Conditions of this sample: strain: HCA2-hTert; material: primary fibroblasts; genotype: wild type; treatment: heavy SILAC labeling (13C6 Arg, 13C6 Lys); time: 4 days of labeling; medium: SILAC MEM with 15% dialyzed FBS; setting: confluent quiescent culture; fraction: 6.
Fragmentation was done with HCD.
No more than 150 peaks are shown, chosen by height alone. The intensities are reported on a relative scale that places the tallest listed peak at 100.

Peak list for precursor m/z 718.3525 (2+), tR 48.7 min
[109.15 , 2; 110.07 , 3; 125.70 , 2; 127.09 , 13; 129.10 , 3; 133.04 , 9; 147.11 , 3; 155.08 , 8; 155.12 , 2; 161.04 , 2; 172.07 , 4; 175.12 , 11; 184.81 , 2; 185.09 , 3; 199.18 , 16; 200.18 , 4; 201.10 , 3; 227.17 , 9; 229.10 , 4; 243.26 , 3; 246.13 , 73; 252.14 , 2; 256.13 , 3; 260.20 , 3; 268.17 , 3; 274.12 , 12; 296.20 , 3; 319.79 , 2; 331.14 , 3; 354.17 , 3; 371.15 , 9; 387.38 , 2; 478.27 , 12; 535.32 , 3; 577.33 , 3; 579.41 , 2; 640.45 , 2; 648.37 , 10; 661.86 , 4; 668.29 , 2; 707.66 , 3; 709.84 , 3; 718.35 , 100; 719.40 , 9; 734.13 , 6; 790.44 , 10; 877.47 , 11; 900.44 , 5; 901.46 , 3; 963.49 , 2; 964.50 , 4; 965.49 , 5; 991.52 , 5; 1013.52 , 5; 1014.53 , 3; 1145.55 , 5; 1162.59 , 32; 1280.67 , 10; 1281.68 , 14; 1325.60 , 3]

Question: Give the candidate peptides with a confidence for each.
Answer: C[+57.0215]IGNNSAAAVSMLK (confident)

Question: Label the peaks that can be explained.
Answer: y1-H2O 129.10; a1 133.04; y1 147.11; GN internal 172.07; a2 246.13; y2 260.20; b2 274.12; b3 331.14; y4 478.27; y5 577.33; y6 648.37; prec-NH3^2 709.84; y8 790.44; y9 877.47; y10 991.52; y12-NH3 1145.55; y12 1162.59

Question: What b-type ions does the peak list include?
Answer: b2 and b3.

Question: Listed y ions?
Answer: y1, y2, y4, y5, y6, y8, y9, y10 and y12.